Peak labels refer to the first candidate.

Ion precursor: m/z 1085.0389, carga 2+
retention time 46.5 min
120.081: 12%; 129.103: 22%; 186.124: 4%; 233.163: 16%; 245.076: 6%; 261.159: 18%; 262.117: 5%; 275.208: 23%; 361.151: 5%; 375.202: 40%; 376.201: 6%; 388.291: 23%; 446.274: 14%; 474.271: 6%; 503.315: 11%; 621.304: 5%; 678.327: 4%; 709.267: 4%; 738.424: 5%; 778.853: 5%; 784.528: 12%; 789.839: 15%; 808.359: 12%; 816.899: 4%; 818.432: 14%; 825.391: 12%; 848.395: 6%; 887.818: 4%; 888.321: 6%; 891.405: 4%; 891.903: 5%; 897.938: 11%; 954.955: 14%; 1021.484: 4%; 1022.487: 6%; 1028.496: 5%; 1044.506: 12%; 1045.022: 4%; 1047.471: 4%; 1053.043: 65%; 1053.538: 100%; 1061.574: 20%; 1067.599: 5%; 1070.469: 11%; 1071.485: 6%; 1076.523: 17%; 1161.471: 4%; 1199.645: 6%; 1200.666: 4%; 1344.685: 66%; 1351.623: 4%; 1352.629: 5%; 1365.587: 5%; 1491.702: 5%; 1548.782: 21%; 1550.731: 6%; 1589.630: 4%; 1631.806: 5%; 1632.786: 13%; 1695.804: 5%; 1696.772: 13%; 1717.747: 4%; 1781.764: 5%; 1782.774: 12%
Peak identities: 275.208 [y_2], 388.291 [y_3], 503.315 [y_4], 818.432 [y_6], 1061.574 [y_8], 1344.685 [y_11], 1548.782 [y_13], 1695.804 [y_14], 848.395 [y_14++], 897.938 [y_15++], 954.955 [y_16++], 1028.496 [y_17++], 261.159 [b_2], 375.202 [b_3], 474.271 [b_4], 621.304 [b_5], 678.327 [b_6], 825.391 [b_7], 1351.623 [b_12], 1781.764 [b_15], 891.405 [b_15++], 129.103 [y_1-H2O], 1631.806 [y_14-CH4SO], 808.359 [b_7-NH3], 1044.506 [b_10-CH4SO], 233.163 [a_2], 446.274 [a_4], 1053.043 [precursor-CH4SO++], 1076.523 [precursor-NH3++], 245.076 [int ED], 262.117 [int FN], 361.151 [int NVM[+15.9949]], 120.081 [Imm-F], 891.903 [b_15++ isotope], 1053.538 [precursor-CH4SO++ isotope], 1352.629 [b_12 isotope]
Shortlist:
* IFNVM[+15.9949]GFPADKDWEDIKK (99%)
Calculated mass: 2168.0612 Da; Organism: Homo sapiens; Residues the ladder does not order: P8-D10, K11-D12, W13-E14

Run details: The sample under study is from Homo sapiens. The protein sample was treated with trypsin for digestion. Fragmentation: HCD.